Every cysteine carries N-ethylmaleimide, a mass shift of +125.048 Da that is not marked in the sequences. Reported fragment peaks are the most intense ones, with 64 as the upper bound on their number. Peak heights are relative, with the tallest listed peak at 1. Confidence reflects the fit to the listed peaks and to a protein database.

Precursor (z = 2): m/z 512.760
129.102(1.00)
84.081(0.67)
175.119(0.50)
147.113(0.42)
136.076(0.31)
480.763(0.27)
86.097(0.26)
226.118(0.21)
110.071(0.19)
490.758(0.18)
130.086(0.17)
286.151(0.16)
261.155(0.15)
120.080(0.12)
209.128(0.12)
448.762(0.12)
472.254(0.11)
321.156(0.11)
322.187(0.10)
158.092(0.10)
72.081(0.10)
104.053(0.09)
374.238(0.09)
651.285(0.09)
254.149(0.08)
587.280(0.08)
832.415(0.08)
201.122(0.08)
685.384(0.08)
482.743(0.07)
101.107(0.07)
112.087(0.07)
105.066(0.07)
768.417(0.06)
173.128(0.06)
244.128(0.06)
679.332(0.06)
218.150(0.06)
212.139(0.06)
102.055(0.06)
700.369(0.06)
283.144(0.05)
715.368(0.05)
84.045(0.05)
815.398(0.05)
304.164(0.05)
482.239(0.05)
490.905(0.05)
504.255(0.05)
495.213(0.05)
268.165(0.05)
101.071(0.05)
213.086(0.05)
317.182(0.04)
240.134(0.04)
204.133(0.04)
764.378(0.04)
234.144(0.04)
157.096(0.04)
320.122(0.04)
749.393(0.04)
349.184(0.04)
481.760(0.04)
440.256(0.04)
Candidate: KM(+15.99)M(+15.99)LDLNK (prob. 99%)
Modified residues: oxidation on M2 and oxidation on M3; Formula: C42H77N11O14S2; Calculated monoisotopic mass: 1023.5093 Da; Matched intensity: 47%; Taxon: Rattus norvegicus
Labelled peaks:
| m/z | ion |
|---|---|
| 84.081 | K-NH3 immonium |
| 86.097 | L/I immonium |
| 101.107 | a1+ |
| 104.053 | M immonium |
| 129.102 | y1-H2O+ |
| 130.086 | y1-NH3+ |
| 147.113 | y1+ |
| 212.139 | b2-CH4SO+ |
| 244.128 | y2-NH3+ |
| 261.155 | y2+ |
| 374.238 | y3+ |
| 480.763 | prec-CH4SO++ |
| 504.255 | prec-NH3++ |
| 651.285 | b5+ |
| 685.384 | y6-CH4SO+ |
| 700.369 | b6-CH4SO+ |
| 749.393 | y6+ |
| 764.378 | b6+ |

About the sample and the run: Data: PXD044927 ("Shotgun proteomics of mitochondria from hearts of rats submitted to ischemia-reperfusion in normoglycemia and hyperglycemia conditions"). The specimen is from Rattus norvegicus. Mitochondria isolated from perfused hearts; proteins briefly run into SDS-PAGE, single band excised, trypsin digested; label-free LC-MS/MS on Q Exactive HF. Sample details: material: cardiac mitochondria; treatment: ex vivo ischemia-reperfusion; medium: hyperglycemic Krebs-Henseleit buffer. Peptides were produced with trypsin as the protease. Measurements were performed with Q Exactive HF as the instrument.